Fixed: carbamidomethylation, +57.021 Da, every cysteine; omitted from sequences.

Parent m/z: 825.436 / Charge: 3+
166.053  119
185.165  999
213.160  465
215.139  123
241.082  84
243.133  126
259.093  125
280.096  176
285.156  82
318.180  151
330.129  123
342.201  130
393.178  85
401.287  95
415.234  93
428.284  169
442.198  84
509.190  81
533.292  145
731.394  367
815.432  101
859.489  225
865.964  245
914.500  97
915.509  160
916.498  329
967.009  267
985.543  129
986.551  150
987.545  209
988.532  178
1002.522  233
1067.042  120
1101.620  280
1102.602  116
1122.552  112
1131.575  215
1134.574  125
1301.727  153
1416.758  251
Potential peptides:
1) VIEEATTTNVDSILEKPTPTSTK (almost certain)
Modifications: none; Formula: C106H180N26O41; Calculated monoisotopic mass: 2473.2799 Da; Intensity explained: 72%; Bonds covered: 14 of 22
Fragment assignments: 185.165: a2; 213.160: b2; 215.139: internal-IE-CO; 241.082: internal-EE-H2O; 243.133: internal-IE; 259.093: internal-EE; 330.129: internal-EEA; 342.201: b3; 533.292: y5; 731.394: y7; 815.432: y15++; 859.489: y8; 865.964: y16++; 916.498: y17++; 967.009: y18++; 988.532: y9; 1002.522: y19++; 1067.042: y20++; 1101.620: y10; 1122.552: y21-H2O++; 1131.575: y21++; 1301.727: y12; 1416.758: y13

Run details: Enzymatic digestion was performed using trypsin. The spectra were recorded with HCD fragmentation.